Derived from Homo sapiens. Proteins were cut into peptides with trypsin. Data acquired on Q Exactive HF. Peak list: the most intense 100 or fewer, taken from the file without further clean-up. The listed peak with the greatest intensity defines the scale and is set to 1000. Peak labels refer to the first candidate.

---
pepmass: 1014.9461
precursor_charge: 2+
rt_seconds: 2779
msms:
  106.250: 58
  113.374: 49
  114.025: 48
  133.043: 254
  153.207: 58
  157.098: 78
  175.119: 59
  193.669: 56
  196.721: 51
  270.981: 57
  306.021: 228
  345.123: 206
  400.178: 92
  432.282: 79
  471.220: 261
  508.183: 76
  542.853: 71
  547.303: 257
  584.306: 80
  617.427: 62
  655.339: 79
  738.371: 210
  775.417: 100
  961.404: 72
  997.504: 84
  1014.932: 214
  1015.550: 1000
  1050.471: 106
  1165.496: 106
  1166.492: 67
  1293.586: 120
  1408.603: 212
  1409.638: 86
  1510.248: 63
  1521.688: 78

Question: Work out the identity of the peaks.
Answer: 175.12 = y1, 547.30 = y4, 775.42 = y6, 1050.47 = y8, 1165.50 = y9, 1293.59 = y10, 1408.60 = y11, 1521.69 = y12, 345.12 = b3, 508.18 = b4, 961.40 = b8-H2O, 157.10 = a2, 133.04 = imm. C(cam), 1166.49 = y9 iso1

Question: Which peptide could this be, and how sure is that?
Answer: SPC(cam)YIDKDC(cam)DLDIVC(cam)R (confidence 0.99)

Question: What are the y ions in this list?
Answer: y1, y4, y6, y8, y9, y10, y11 and y12.

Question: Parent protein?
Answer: Aldehyde dehydrogenase family 3 member A2 (ALDH3A2, P51648), residues 212 to 227.

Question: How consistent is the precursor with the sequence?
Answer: The theoretical value, m/z 1014.9448, yields a relative error of +1.3 ppm.